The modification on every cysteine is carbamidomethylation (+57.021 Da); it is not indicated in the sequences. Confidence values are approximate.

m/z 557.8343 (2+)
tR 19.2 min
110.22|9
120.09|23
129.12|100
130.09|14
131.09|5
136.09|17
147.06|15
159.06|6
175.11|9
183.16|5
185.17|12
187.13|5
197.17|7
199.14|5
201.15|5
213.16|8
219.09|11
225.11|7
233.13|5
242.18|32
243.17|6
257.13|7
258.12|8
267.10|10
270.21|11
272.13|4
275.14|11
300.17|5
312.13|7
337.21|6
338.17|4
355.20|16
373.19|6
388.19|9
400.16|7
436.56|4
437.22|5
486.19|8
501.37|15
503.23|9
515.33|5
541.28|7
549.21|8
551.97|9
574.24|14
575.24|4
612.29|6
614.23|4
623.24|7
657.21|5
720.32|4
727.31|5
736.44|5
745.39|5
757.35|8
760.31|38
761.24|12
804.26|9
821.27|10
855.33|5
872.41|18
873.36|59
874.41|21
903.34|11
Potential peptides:
#1 LKIWADIQK	almost certain
Calculated mass: 1113.6546 Da
Explained intensity: 58%
Bonds covered: 8 of 8
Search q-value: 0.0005
Residues the ladder does not order: none
Peak labels:
110.22|9 ?
120.09|23 ?
129.12|100 y1-H2O
130.09|14 ?
131.09|5 ?
136.09|17 ?
147.06|15 y1
159.06|6 W immonium
175.11|9 ?
183.16|5 ?
185.17|12 ?
187.13|5 ?
197.17|7 ?
199.14|5 ?
201.15|5 ?
213.16|8 ?
219.09|11 ?
225.11|7 b2-NH3
233.13|5 ?
242.18|32 b2
243.17|6 ?
257.13|7 y2-H2O
258.12|8 y2-NH3
267.10|10 ?
270.21|11 ?
272.13|4 ?
275.14|11 y2
300.17|5 ?
312.13|7 ?
337.21|6 b3-H2O
338.17|4 ?
355.20|16 b3
373.19|6 ?
388.19|9 y3
400.16|7 ?
436.56|4 ?
437.22|5 y7++
486.19|8 y4-NH3
501.37|15 y8++
503.23|9 y4
515.33|5 ?
541.28|7 b4
549.21|8 ?
551.97|9 ?
574.24|14 y5
575.24|4 y5 iso1
612.29|6 b5
614.23|4 ?
623.24|7 ?
657.21|5 ?
720.32|4 ?
727.31|5 b6
736.44|5 ?
745.39|5 ?
757.35|8 ?
760.31|38 y6
761.24|12 y6 iso1
804.26|9 ?
821.27|10 ?
855.33|5 y7-H2O
872.41|18 ?
873.36|59 y7
874.41|21 y7 iso1
903.34|11 ?

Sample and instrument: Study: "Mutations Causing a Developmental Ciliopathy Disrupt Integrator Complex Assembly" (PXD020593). Organisms in this study: Drosophila melanogaster and Homo sapiens. Sample conditions: strain: S2. The enzyme used for digestion was trypsin. Which instrument? Orbitrap Fusion. The fragment scans are low resolution (about ±0.5 m/z).